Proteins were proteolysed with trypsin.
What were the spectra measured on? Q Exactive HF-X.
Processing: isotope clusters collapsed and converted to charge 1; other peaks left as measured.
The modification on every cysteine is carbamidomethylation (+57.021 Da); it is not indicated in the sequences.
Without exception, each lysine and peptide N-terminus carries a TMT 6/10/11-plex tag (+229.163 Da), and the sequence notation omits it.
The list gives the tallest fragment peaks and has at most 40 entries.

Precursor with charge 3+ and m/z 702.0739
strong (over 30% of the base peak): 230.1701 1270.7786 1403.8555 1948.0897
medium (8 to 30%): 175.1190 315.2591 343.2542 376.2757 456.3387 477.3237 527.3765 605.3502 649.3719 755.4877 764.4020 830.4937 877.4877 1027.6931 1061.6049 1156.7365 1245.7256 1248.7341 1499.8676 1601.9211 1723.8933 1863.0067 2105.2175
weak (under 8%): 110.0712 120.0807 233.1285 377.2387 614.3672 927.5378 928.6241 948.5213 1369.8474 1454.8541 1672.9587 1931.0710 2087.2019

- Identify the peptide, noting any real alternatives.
  FLDAGHKLNFAVASR, 99%

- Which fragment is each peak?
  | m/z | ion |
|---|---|
| 110.0712 | imm. H |
| 120.0807 | imm. F |
| 175.1190 | y1 |
| 230.1701 | tag ion |
| 377.2387 | b1 |
| 605.3502 | b3 |
| 614.3672 | b7²⁺ |
| 764.4020 | y7 |
| 877.4877 | y8 |
| 1454.8541 | b9 |
| 1499.8676 | y12 |
| 1601.9211 | b10 |
| 1672.9587 | b11 |

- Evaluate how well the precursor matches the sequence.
  m/z (calc) = 702.0738; error = +0.2 ppm.